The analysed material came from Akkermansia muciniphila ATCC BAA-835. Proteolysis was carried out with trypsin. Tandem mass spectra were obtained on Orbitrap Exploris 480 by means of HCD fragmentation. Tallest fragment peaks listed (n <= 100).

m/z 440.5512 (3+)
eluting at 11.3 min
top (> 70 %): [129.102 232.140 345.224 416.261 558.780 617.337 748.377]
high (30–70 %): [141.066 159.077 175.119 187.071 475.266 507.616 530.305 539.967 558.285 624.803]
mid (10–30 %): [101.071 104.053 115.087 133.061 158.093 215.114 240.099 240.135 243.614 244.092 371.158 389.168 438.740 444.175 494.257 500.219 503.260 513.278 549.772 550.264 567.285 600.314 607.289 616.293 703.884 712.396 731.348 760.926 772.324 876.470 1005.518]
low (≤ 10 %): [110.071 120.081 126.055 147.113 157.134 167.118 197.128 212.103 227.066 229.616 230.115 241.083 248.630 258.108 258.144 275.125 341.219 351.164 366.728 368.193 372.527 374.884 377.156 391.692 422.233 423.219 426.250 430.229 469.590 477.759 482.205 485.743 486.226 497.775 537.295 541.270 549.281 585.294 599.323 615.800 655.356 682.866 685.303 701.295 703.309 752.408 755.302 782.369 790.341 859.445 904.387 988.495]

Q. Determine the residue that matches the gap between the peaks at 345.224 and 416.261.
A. The separation is 71.037, consistent with alanine (A) at residue mass 71.037.

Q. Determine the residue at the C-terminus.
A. R = arginine.

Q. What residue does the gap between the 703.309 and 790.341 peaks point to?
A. The peaks are 87.032 apart, matching serine (S) with residue mass 87.032.

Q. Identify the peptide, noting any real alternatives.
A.
* ADQEKMSNALGR: 99%

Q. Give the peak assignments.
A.
| m/z | ion |
|---|---|
| 101.07 | imm(Q) |
| 104.05 | imm(M) |
| 158.09 | y1-17 |
| 159.08 | a2 |
| 175.12 | y1 |
| 187.07 | b2 |
| 215.11 | y2-17 |
| 230.12 | int. QE-28 |
| 232.14 | y2 |
| 240.10 | int. QE-18 |
| 240.14 | int. EK-18 |
| 244.09 | int. DQ |
| 258.11 | int. QE |
| 258.14 | int. EK |
| 345.22 | y3 |
| 416.26 | y4 |
| 430.23 | y8-17(2+) |
| 438.74 | y8(2+) |
| 444.18 | b4 |
| 494.26 | y9-18(2+) |
| 503.26 | y9(2+) |
| 513.28 | y5-17 |
| 530.31 | y5 |
| 558.29 | y10-18(2+) |
| 558.78 | y10-17(2+) |
| 567.29 | y10(2+) |
| 599.32 | y6-18 |
| 600.31 | y6-17 |
| 615.80 | y11-18(2+) |
| 616.29 | y11-17(2+) |
| 617.34 | y6 |
| 624.80 | y11(2+) |
| 685.30 | b6-18 |
| 703.31 | b6 |
| 731.35 | y7-17 |
| 748.38 | y7 |
| 772.32 | b7-18 |
| 790.34 | b7 |
| 859.45 | y8-17 |
| 876.47 | y8 |
| 904.39 | b8 |
| 988.50 | y9-17 |
| 1005.52 | y9 |

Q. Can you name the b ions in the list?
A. b2, b4, b6, b7 and b8.

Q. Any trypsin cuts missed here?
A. 1 (after K5).